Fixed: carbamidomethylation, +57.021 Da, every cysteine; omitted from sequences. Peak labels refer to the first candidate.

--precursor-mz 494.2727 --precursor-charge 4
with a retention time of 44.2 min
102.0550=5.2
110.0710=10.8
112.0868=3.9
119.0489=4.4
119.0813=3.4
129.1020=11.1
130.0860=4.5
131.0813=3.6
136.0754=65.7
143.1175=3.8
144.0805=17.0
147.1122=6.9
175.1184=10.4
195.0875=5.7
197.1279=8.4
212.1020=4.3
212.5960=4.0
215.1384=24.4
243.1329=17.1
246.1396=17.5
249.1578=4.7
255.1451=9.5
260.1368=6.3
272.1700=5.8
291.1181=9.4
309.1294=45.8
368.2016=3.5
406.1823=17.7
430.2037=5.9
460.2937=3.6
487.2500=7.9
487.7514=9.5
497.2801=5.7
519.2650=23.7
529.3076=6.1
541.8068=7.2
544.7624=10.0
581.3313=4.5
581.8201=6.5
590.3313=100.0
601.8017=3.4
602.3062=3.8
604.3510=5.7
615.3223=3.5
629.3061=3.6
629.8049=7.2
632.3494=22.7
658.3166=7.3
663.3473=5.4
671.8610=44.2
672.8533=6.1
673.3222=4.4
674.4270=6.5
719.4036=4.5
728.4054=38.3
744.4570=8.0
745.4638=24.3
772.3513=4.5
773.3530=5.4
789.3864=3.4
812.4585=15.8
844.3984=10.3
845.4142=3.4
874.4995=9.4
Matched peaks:
175.12 y1+ +R
272.17 y2+ +P
529.31 y5+ +GTV
812.46 y8+ +PSV
541.81 y10++ +NR
590.33 y11++ +P
671.86 y12++ +Y
728.41 y13++ +L
195.09 b2+ +HG
309.13 b3+ +N
406.18 b4+ +P
519.27 b5+ +L
260.14 b5++
632.35 b6+ +L
255.15 y2-NH3+
581.33 y11-H2O++
663.35 y12-NH3++
719.40 y13-H2O++
291.12 b3-H2O+
615.32 b6-NH3+
604.35 a6+
197.13 int VP
212.10 int NP
368.20 int PNR
110.07 H immonium
112.09 R-NH3 immonium
136.08 Y immonium
Candidates:
#1 HGNPLLYPNRPSVGTVPR 0.99
PTMs: none | Chemical formula: C88H140N28O24 | Theoretical neutral mass: 1973.0595 Da | Mass error: +1.1 ppm | Bond coverage: 11 of 17 | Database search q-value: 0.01 | Protein: Disks large homolog 5 (Dlg5, E9Q9R9) | Residues: 1163-1180 | Organism: Mus musculus | Observed mass: 1973.062 Da

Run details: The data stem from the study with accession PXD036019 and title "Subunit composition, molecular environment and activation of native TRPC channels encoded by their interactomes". Organisms in this study: Mus musculus and Rattus norvegicus. Recorded for this sample: material: brain plasma membrane-enriched fraction; genotype: TRPC1 knockout; treatment: affinity purification with anti-TRPC1 antibodies (1A+1B); extract: solubilised in ComplexioLyte CL-91. The enzyme used for digestion was trypsin.